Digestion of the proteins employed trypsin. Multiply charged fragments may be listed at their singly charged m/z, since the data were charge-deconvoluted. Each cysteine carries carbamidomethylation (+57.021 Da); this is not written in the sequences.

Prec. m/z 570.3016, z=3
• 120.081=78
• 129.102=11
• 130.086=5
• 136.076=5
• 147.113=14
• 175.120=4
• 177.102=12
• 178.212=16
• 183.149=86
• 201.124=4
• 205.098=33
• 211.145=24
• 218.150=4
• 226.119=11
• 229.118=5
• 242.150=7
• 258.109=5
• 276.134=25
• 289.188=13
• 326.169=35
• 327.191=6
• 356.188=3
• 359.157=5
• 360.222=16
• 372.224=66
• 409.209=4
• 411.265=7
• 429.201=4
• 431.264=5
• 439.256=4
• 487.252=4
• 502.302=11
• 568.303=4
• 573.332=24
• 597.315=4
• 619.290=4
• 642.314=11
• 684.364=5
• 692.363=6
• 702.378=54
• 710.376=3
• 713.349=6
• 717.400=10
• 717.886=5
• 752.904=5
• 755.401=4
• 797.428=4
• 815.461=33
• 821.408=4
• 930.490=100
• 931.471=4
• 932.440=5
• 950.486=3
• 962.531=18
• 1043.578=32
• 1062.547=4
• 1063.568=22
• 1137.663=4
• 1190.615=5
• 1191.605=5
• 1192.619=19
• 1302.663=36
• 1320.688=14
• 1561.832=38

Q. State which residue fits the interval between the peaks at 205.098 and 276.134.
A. The residue mass of alanine (A) is 71.037, which matches the gap of 71.036.

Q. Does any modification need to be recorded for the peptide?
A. Negative.

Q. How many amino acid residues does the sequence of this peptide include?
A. It has 15 residues.

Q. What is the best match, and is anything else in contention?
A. FGALQETFLSKDPQK, very high, 99%

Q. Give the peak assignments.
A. 147.113 is y1, 372.224 is y3, 487.252 is y4, 702.378 is y6, 815.461 is y7, 962.531 is y8, 1192.619 is y10, 1320.688 is y11, 752.904 is y13++, 1561.832 is y14, 205.098 is b2, 276.134 is b3, 129.102 is y1-H2O, 130.086 is y1-NH3, 684.364 is y6-H2O, 1302.663 is y11-H2O, 177.102 is a2, 201.124 is internal LS, 226.119 is internal PQ, 242.150 is internal LQ, 258.109 is internal QE, 359.157 is internal QET, 120.081 is imm(F)

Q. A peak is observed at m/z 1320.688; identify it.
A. What appears at m/z 1320.688 is y11, namely the last 11 residues (QETFLSKDPQK), charge 1+.